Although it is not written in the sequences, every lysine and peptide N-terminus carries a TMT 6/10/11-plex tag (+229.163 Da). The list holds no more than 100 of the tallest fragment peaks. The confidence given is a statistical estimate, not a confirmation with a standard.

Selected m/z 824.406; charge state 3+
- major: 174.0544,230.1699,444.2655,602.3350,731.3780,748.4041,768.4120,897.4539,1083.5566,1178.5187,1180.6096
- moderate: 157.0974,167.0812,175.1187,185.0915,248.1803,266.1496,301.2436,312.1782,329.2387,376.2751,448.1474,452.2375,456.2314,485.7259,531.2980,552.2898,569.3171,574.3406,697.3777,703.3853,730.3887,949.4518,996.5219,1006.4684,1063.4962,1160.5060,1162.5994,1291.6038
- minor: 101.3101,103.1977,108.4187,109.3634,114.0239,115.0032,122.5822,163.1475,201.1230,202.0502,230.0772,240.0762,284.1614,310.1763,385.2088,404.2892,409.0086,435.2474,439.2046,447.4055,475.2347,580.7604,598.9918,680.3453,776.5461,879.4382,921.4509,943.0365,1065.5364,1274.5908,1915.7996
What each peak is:
mz,ion
175.1187,y1 +R
312.1782,y2 +H
456.2314,y4 +GS
569.3171,y5 +L
697.3777,y6 +Q
768.4120,y7 +A
897.4539,y8 +E
996.5219,y9 +V
1083.5566,y10 +S
1180.6096,y11 +P
329.2387,b1 +V
444.2655,b2 +D
531.2980,b3 +S
602.3350,b4 +A
731.3780,b5 +E
949.4518,b6 +W[+31.9898]
1006.4684,b7 +G
1063.4962,b8 +G
1178.5187,b9 +D
1291.6038,b10 +L
439.2046,y4-NH3
552.2898,y5-NH3
680.3453,y6-NH3
879.4382,y8-H2O
1065.5364,y10-H2O
1162.5994,y11-H2O
1160.5060,b9-H2O
301.2436,a1
574.3406,a4
703.3853,a5
921.4509,a6
157.0974,int PS-CO
167.0812,int PS-H2O
185.0915,int PS
230.0772,int GGD
266.1496,int PSV-H2O
284.1614,int PSV
448.1474,int W[+31.9898]GGD
230.1699,cleaved tag
Possible peptides:
1. VDSAEW[+31.9898]GGDLPSVEAQLGSHR (probable, 90%)
Matched intensity: 79%; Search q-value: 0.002; Residues whose order the peaks leave open: G18-S19

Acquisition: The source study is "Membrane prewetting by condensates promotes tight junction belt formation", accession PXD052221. Sample from Canis lupus familiaris. Digestion of the proteins employed trypsin. Instrument of acquisition: Orbitrap Fusion Lumos.